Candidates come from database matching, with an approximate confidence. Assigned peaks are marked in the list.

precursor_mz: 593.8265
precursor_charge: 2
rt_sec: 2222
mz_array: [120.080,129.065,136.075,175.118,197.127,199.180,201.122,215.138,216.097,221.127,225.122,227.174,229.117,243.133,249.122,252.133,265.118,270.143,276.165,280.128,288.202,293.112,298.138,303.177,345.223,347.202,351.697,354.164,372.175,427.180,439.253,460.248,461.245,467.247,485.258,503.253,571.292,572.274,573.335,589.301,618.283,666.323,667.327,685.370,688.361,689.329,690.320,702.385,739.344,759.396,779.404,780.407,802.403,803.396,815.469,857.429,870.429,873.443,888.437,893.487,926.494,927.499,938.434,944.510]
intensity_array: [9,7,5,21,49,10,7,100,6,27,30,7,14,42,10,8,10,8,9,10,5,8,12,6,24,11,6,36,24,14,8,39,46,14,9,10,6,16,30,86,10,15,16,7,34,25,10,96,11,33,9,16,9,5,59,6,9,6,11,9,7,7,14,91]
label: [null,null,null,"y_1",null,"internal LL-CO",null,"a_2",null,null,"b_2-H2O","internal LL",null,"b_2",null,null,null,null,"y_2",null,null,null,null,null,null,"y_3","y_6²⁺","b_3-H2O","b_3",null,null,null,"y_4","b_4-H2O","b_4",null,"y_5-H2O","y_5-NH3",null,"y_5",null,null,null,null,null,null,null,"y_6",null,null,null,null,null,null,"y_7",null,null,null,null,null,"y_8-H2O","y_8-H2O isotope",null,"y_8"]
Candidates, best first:
1. EIELLQNATR - 99%
Calculated mass: 1185.6354 Da
Mass error: +2.6 ppm
Matched intensity: 56%
Cleavages seen: 8 of 9
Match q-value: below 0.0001

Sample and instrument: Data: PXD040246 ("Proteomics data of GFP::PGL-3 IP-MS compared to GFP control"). Biological source: Caenorhabditis elegans. Digestion enzyme: trypsin. Acquired on Orbitrap Exploris 480 with HCD.